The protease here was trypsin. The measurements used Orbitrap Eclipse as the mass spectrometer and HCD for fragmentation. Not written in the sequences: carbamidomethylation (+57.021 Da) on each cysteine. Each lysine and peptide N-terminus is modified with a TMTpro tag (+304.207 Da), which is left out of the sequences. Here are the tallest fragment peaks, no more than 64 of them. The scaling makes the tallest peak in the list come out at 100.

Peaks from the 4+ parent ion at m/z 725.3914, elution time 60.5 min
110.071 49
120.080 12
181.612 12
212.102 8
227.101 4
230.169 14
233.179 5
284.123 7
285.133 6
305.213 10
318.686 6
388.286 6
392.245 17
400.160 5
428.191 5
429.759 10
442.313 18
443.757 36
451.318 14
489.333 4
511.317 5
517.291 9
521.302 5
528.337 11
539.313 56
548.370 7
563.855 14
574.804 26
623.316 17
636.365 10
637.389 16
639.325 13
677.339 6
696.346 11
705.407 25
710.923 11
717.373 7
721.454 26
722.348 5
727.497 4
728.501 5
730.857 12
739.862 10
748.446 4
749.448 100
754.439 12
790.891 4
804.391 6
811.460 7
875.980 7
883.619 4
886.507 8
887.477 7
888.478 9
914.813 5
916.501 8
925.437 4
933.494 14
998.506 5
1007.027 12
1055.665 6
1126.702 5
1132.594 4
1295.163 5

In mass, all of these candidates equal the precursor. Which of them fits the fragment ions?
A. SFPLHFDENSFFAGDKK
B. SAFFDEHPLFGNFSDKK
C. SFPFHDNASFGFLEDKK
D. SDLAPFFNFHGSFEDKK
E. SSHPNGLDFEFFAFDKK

A, which is SFPLHFDENSFFAGDKK. Matched b and y ion counts: 26 for A, 4 for B, 6 for C, 4 for D and 4 for E.

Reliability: confident
Matched peaks: 749.448 -> b4, 539.313 -> b2, 110.071 -> H immonium, 443.757 -> b5 2+, 574.804 -> b7 2+, 721.454 -> a4, 442.313 -> y2 2+, 392.245 -> b1, 637.389 -> y6 2+, 451.318 -> y1, 563.855 -> y5 2+, 933.494 -> y11 2+, 639.325 -> b8 2+, 1007.027 -> y12 2+, 730.857 -> b10-H2O 2+, 754.439 -> y8 2+, 120.080 -> F immonium, 696.346 -> b9 2+, 710.923 -> y7 2+, 528.337 -> y4 2+, 305.213 -> whole tag, 739.862 -> b10 2+, 636.365 -> b3, 517.291 -> b6 2+, 886.507 -> b5, 717.373 -> y13 3+, 875.980 -> y10 2+, 811.460 -> y9 2+, 1055.665 -> y4, 804.391 -> b11-H2O 2+, 285.133 -> HF internal, 511.317 -> a2, 400.160 -> HFD internal, 521.302 -> b2-H2O, 1126.702 -> y5, 998.506 -> y12-NH3 2+, 883.619 -> y2